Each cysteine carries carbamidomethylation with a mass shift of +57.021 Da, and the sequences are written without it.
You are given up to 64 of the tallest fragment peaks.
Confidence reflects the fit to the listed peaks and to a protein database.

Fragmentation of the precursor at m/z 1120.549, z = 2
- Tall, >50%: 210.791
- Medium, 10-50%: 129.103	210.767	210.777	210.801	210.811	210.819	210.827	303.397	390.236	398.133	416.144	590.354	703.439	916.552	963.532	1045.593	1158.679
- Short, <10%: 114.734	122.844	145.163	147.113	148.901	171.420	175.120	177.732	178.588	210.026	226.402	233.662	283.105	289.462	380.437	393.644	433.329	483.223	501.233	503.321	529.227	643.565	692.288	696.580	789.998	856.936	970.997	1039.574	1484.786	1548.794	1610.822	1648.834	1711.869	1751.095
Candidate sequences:
#1 EGNDLYNEM[Oxidation]IEGGVISLKDK (prob. 99%)
Modifications: oxidation on M9 | Formula: C95H154N24O36S | Calculated monoisotopic mass: 2239.0678 Da | Intensity explained: 33% | Bond coverage: 11 of 19 | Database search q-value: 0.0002 | Measured neutral mass: 2239.083 Da
Assignments: 129.103 is y_1-H2O+; 147.113 is y_1+; 283.105 is b_3-H2O+; 390.236 is y_3+; 398.133 is b_4-H2O+; 416.144 is b_4+; 501.233 is a_5+; 503.321 is y_4+; 529.227 is b_5+; 590.354 is y_5+; 692.288 is b_6+; 703.439 is y_6+; 916.552 is y_9+; 1045.593 is y_10+; 1158.679 is y_11+; 1548.794 is y_14+; 1711.869 is y_15+

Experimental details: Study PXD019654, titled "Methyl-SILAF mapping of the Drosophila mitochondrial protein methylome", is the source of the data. Derived from Drosophila melanogaster. The enzyme used for digestion was trypsin. Fragmentation mode: HCD.